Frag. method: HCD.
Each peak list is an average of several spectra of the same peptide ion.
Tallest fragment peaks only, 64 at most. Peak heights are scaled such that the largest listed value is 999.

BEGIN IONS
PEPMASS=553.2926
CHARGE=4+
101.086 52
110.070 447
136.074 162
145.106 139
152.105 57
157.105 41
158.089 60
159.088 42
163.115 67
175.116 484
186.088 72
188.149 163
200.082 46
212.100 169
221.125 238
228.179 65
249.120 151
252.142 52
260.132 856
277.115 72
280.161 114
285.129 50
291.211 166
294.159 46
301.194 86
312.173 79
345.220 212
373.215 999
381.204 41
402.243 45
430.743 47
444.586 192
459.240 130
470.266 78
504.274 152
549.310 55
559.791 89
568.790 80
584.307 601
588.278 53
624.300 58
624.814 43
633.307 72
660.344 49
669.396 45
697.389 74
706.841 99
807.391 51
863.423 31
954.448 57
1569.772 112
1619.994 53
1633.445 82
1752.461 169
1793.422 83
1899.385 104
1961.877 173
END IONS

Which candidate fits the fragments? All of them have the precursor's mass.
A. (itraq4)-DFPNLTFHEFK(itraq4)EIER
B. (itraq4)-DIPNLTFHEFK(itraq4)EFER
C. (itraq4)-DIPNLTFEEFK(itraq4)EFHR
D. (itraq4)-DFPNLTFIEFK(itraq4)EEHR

The answer is C, (itraq4)-DIPNLTFEEFK(itraq4)EFHR. Ion types: b and y; matched: 3 for A, 8 for B, 14 for C and 5 for D.

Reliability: confident
Peak identities:
ion	m/z
imm H	110.07
cleaved tag	145.11
y1-H2O	157.11
y1-NH3	158.09
y1	175.12
int PN	212.10
int TF-CO	221.13
int TF	249.12
b1	260.13
int FE	277.12
int FH	285.13
y2-H2O	294.16
y2	312.17
a2	345.22
b2	373.22
int K(itraq4)E	402.24
y5^2+	430.74
y3	459.24
b3	470.27
y6^2+	504.27
int EFK(itraq4)	549.31
y7-H2O^2+	559.79
y7^2+	568.79
b4	584.31
y4	588.28
y8^2+	633.31
a5	669.40
b5	697.39
y9^2+	706.84